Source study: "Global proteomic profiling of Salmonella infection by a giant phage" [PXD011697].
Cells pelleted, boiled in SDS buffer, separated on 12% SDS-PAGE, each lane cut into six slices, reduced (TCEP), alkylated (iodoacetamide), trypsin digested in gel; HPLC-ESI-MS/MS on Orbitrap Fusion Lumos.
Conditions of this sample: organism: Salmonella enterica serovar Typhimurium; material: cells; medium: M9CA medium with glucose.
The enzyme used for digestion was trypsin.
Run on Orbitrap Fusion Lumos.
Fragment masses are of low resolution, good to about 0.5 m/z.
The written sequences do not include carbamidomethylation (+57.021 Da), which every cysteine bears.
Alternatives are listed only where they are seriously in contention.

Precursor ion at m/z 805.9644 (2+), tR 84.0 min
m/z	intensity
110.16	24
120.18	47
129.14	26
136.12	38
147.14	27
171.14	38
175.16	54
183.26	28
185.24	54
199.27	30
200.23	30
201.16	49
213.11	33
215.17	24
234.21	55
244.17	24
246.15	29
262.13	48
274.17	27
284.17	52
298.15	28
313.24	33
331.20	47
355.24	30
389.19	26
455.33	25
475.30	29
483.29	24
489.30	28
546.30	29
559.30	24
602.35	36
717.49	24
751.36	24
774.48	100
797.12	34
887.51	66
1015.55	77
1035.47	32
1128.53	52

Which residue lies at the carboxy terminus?
Arginine, symbol R.

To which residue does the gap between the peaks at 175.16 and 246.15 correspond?
Measured gap 70.99 versus residue mass 71.04: a match to alanine (A).

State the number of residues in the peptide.
Residues: 16.

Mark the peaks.
y1 +R = 175.16 | y2 +A = 246.15 | y5 +TAA = 489.30 | y6 +I = 602.35 | y7 +D = 717.49 | y8 +G = 774.48 | y9 +L = 887.51 | y10 +Q = 1015.55 | y11 +L = 1128.53 | b2 +VA = 171.14 | b3 +L = 284.17 | b4 +A = 355.24 | b5 +Q = 483.29 | a5 = 455.33 | p-H2O++ = 797.12

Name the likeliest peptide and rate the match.
VALAQLQLGDITAAAR - 0.99

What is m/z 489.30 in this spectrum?
Assignment for m/z 489.30: y5, i.e. the last 5 residues (TAAAR), charge 1+.